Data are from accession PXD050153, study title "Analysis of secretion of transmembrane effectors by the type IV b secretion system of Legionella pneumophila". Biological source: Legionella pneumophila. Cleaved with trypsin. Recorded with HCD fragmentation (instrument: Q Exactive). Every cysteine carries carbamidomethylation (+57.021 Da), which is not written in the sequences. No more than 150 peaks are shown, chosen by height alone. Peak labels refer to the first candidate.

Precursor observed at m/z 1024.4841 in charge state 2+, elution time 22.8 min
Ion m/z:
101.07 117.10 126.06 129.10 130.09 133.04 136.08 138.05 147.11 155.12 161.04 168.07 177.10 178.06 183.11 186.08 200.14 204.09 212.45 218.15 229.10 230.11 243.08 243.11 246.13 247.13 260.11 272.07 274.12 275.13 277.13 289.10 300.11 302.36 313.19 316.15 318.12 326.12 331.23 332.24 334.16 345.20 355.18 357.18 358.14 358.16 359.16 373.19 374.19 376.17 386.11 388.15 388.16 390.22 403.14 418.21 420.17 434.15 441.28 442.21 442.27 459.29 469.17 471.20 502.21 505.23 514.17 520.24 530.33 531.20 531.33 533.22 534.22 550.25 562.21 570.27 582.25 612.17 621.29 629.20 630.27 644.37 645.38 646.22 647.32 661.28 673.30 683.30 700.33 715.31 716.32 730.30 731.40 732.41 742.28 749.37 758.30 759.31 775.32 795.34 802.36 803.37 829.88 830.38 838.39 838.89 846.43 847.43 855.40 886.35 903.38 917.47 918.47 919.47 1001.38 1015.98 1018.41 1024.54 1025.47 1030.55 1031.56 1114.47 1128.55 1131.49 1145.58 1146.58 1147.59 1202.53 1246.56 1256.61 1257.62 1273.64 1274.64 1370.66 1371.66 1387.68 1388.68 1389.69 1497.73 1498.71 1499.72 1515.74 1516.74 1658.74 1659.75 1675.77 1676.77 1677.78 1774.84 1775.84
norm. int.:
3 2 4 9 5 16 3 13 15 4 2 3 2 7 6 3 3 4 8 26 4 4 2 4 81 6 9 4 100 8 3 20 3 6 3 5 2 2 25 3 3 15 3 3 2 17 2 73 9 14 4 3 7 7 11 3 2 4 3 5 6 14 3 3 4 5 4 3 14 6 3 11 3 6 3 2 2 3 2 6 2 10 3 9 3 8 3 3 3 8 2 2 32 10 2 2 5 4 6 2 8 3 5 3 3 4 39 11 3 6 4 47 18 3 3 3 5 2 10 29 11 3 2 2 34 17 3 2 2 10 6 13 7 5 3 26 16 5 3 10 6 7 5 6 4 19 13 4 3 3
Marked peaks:
* 147.11 = y1 +K
* 218.15 = y2 +A
* 331.23 = y3 +L
* 459.29 = y4 +Q
* 530.33 = y5 +A
* 644.37 = y6 +N
* 731.40 = y7 +S
* 846.43 = y8 +D
* 917.47 = y9 +A
* 1030.55 = y10 +L
* 1145.58 = y11 +D
* 1273.64 = y12 +Q
* 1387.68 = y13 +N
* 1515.74 = y14 +Q
* 1675.77 = y15 +C
* 838.39 = y15(2+)
* 1774.84 = y16 +V
* 274.12 = b2 +CL
* 373.19 = b3 +V
* 533.22 = b4 +C
* 661.28 = b5 +Q
* 775.32 = b6 +N
* 903.38 = b7 +Q
* 1018.41 = b8 +D
* 1131.49 = b9 +L
* 1202.53 = b10 +A
* 129.10 = y1-18
* 130.09 = y1-17
* 200.14 = y2-18
* 441.28 = y4-18
* 442.27 = y4-17
* 1128.55 = y11-17
* 1256.61 = y12-17
* 1370.66 = y13-17
* 1497.73 = y14-18
* 1498.71 = y14-17
* 749.37 = y14-18(2+)
* 1658.74 = y15-17
* 829.88 = y15-17(2+)
* 355.18 = b3-18
* 758.30 = b6-17
* 886.35 = b7-17
* 1001.38 = b8-17
* 1114.47 = b9-17
* 133.04 = a1
* 246.13 = a2
* 345.20 = a3
* 505.23 = a4
* 1015.98 = parent-17(2+)
* 243.11 = int. QN
* 260.11 = int. VC
* 289.10 = int. CQ
* 313.19 = int. AQL
* 357.18 = int. QDL
* 358.14 = int. NQD
* 388.15 = int. ADSN
* 388.16 = int. VCQ
* 403.14 = int. CQN
* 502.21 = int. VCQN
* 531.20 = int. CQNQ
* 101.07 = imm. Q
* 247.13 = a2 iso1
* 275.13 = b2 iso1
* 332.24 = y3 iso1
* 374.19 = b3 iso1
* 531.33 = y5 iso1
* 534.22 = b4 iso1
* 645.38 = y6 iso1
* 732.41 = y7 iso1
* 830.38 = y15-17(2+) iso1
* 838.89 = y15(2+) iso1
* 847.43 = y8 iso1
* 918.47 = y9 iso1
* 919.47 = y9 iso2
* 1031.56 = y10 iso1
* 1146.58 = y11 iso1
* 1147.59 = y11 iso2
* 1257.62 = y12-17 iso1
* 1274.64 = y12 iso1
* 1371.66 = y13-17 iso1
* 1388.68 = y13 iso1
* 1389.69 = y13 iso2
* 1499.72 = y14-17 iso1
* 1516.74 = y14 iso1
* 1659.75 = y15-17 iso1
* 1676.77 = y15 iso1
* 1677.78 = y15 iso2
* 1775.84 = y16 iso1
Suggested sequence: CLVCQNQDLADSNAQLAK
Probability correct: 99%
Modified residues: only the fixed ones
Precursor error: +3.6 ppm
Share of listed intensity explained: 79%
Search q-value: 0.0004
Stretches of unproven order: C1-L2